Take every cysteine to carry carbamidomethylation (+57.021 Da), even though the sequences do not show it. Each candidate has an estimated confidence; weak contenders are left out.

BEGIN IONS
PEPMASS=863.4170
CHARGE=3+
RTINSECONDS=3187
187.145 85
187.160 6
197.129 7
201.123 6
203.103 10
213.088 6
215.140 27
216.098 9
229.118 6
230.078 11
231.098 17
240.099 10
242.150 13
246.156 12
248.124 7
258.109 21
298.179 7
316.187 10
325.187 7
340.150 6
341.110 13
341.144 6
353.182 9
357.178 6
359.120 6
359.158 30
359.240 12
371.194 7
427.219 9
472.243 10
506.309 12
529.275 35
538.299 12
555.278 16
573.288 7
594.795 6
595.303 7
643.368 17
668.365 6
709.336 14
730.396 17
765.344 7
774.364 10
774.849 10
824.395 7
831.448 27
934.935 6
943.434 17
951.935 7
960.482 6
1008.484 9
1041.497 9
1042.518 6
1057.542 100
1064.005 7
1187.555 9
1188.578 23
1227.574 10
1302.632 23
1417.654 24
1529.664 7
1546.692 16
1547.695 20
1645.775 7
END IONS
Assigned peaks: a2 (187.145), b2-H2O (197.129), internal EV-CO (201.123), internal TE-CO (203.103), internal TE-H2O (213.088), b2 (215.140), internal EV (229.118), internal N(deam)N (230.078), internal TE (231.098), internal EQ-H2O (240.099), internal QI (242.150), y2 (246.156), internal EQ (258.109), b3-H2O (298.179), b3 (316.187), internal EN(deam)N-H2O (341.110), internal TEQ-H2O (341.144), internal EQI-H2O (353.182), internal QEV (357.178), internal EN(deam)N (359.120), internal TEQ (359.158), y3 (359.240), internal EQI (371.194), b4-H2O (427.219), internal ITEQ (472.243), y4 (506.309), y9++ (529.275), b5-H2O (555.278), b5 (573.288), y10++ (594.795), y5 (643.368), b6-H2O (668.365), y12++ (709.336), y6 (730.396), y13-NH3++ (765.344), y7 (831.448), y16++ (951.935), y8 (960.482), y17++ (1008.484), y9 (1057.542), y18-NH3++ (1064.005), y20++ (1187.555), y10 (1188.578), y11 (1302.632), y12 (1417.654), y13-NH3 (1529.664), y13 (1546.692), y13 iso1 (1547.695), y14 (1645.775)
First choice: TITEQIQEVEN(deam)NMPETSHFLAR - 0.80; or TITEQIQEVENN(deam)MPETSHFLAR - 0.20
These differ only in where the modification sits.
Measured neutral mass: 2587.229 Da

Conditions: For digestion, trypsin was used. The technique used to fragment the peptides was HCD.